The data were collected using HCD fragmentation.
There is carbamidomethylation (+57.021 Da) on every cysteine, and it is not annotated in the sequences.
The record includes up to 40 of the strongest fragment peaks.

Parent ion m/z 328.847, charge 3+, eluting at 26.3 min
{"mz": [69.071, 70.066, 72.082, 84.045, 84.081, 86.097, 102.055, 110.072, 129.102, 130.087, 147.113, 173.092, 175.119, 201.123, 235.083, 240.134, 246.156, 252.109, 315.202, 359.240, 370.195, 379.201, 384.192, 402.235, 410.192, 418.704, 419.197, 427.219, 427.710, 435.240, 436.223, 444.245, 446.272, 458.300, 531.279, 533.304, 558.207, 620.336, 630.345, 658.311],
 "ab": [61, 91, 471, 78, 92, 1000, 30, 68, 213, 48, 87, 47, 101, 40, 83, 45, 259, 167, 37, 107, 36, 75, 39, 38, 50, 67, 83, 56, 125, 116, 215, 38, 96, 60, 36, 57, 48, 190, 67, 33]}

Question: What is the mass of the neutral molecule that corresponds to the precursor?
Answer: The neutral mass is 983.519 Da, from (m/z − 1.00728) × 3.

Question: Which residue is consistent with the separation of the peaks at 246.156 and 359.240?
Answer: Peak-to-peak difference 113.084; matches leucine or isoleucine (L/I), residue mass 113.084.

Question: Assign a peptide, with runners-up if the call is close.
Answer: INHSSSLAR
Conf.: near certain, 99%

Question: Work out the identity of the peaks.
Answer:
y1: 175.119
y2: 246.156
y3: 359.240
y4: 446.272
y5: 533.304
y6: 620.336
y7(2+): 379.201
y8(2+): 436.223
b7(2+): 370.195
y8-18(2+): 427.219
y8-17(2+): 427.710
int. SL: 201.123
int. NH: 252.109
imm(L/I): 86.097
imm(H): 110.072

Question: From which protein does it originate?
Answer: Protein furry homolog-like (FRYL, O94915), residues 1967 to 1975.

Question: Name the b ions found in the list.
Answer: b7.

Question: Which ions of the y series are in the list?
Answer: y1, y2, y3, y4, y5, y6, y7 and y8.